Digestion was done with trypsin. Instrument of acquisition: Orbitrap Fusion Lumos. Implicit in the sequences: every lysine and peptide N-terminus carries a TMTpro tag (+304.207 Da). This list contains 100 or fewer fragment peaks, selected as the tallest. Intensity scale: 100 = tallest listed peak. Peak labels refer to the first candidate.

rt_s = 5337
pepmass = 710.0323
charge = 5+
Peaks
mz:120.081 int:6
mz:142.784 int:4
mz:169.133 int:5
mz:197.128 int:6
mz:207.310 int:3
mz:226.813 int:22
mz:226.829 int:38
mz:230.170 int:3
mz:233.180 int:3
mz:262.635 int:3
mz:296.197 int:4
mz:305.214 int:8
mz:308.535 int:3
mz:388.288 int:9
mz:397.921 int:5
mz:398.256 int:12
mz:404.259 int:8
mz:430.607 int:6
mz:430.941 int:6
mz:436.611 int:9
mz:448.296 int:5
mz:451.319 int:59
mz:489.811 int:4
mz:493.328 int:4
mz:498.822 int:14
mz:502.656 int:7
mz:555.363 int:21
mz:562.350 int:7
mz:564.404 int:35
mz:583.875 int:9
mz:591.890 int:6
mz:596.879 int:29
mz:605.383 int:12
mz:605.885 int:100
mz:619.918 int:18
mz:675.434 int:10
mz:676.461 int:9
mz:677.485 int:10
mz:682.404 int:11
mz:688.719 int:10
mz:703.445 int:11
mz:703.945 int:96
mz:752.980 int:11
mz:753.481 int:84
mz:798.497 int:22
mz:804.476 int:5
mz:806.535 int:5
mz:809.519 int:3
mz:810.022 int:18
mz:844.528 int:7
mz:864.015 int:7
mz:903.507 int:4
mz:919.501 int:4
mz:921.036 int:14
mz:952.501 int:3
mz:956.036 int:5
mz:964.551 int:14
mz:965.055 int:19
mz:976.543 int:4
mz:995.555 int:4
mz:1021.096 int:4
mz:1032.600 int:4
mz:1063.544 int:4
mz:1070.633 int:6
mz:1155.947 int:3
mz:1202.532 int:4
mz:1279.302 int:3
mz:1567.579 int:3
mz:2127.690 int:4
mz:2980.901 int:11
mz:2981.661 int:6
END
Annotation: 451.319: y1, 564.404: y2, 677.485: y3, 806.535: y4, 619.918: y5++, 676.461: y6++, 798.497: y8++, 864.015: y9++, 921.036: y10++, 964.551: y11++, 1021.096: y12++, 1070.633: y13++, 448.296: b3++, 498.822: b4++, 555.363: b5++, 605.885: b6++, 703.945: b8++, 753.481: b9++, 810.022: b10++, 956.036: y11-NH3++, 489.811: b4-H2O++, 596.879: b6-H2O++, 844.528: b11-H2O++, 169.133: internal PV-CO, 197.128: internal PV, 296.197: internal PVV, 562.350: internal KE, 675.434: internal EIK, 804.476: internal EIKE, 305.214: cleaved tag, 965.055: y11++ M+1
Sequence: AKSTLTPVVISNMDEIKELIK - near certain
Chemical formula: C135[13C]28H281N29[15N]8O45S | Precursor mass error: -0.3 ppm | Bonds covered: 16 of 20 | Residues whose order the peaks leave open: A1-S3, P7-V8, D14-E15